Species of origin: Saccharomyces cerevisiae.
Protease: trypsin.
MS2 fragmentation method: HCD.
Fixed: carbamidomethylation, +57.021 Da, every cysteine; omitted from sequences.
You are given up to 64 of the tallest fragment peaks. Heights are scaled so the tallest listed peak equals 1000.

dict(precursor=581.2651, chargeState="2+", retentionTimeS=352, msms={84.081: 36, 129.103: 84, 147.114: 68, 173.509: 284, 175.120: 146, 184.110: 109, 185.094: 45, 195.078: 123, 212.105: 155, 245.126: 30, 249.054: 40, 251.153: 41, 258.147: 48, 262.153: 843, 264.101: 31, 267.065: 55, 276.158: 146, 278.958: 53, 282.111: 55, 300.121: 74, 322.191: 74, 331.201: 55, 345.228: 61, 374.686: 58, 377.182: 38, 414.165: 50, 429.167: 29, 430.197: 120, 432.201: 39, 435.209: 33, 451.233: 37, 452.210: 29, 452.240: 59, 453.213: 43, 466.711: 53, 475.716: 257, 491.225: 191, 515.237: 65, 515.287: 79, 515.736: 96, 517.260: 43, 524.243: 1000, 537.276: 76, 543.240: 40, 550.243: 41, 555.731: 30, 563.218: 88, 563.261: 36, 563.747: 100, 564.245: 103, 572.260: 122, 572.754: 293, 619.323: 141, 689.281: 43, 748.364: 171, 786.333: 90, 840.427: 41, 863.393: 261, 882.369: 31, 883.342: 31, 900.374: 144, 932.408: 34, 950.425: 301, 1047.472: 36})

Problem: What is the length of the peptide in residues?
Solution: It contains 10 residues.

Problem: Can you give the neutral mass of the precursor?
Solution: 1160.516 Da; that is (m/z − 1.00728) times 2.

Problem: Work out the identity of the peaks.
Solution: 84.081 -> immonium K-NH3 | 175.120 -> y1 | 184.110 -> a2 | 185.094 -> internal PS | 195.078 -> b2-NH3 | 212.105 -> b2 | 245.126 -> y2-NH3 | 258.147 -> internal EK | 262.153 -> y2 | 282.111 -> b3-NH3 | 300.121 -> internal PSD | 374.686 -> y6++ | 377.182 -> y3 | 414.165 -> b4 | 429.167 -> internal PSDE | 432.201 -> y7++ | 466.711 -> y8-H2O++ | 475.716 -> y8++ | 491.225 -> y4 | 515.237 -> y9-H2O++ | 524.243 -> y9++ | 572.260 -> prec-H2O++ | 572.754 -> prec-NH3++ | 619.323 -> y5 | 748.364 -> y6 | 863.393 -> y7 | 882.369 -> b8-H2O | 883.342 -> b8-NH3 | 900.374 -> b8 | 932.408 -> y8-H2O | 950.425 -> y8 | 1047.472 -> y9

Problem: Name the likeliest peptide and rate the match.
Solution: NPSDEKNDSR
Confidence: secure
Next best: n/a

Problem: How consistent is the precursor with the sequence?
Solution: Theory gives m/z 581.2602; the error is then +8.5 ppm.